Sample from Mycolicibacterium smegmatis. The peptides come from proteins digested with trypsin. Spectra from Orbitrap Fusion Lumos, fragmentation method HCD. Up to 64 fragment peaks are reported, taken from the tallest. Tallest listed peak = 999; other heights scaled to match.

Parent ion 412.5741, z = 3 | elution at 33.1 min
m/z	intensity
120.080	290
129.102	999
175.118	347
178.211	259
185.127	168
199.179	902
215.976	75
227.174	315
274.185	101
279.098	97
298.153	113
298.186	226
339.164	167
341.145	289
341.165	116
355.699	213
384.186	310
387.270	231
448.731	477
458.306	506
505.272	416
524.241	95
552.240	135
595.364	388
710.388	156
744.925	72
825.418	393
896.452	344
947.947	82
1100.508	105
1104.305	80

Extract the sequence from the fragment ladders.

The neutral mass is 1234.700 Da for the 3+ precursor at m/z 412.5741.

Reading the y ions from the C-terminus, with water plus a proton (19.018) as the start:
y1 175.118: +156.100 = R
y2 274.185: +99.067 = V
y3 387.270: +113.085 = L/I
y4 458.306: +71.036 = A
y5 595.364: +137.058 = H
y6 710.388: +115.024 = D
y7 825.418: +115.030 = D
y8 896.452: +71.034 = A
From the last y ion to the whole peptide (MH+): 339.26 = a gap (residues unknown)

Reading, N- to C-terminus: <339.26>ADDHALVR (unresolved stretches are given as masses). L stands for leucine or isoleucine, which have the same mass.

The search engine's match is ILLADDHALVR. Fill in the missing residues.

339.26 = ILL (calculated 339.252)
The peptide's calculated mass is 1234.703 Da.

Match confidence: 0.99
Fragment annotation: 199.179 (a2) | 458.306 (y4) | 448.731 (y8 2+) | 505.272 (y9 2+) | 825.418 (y7) | 595.364 (y5) | 175.118 (y1) | 896.452 (y8) | 227.174 (b2) | 387.270 (y3) | 298.186 (y5 2+) | 355.699 (y6 2+) | 185.127 (internal-LA) | 710.388 (y6) | 274.185 (y2)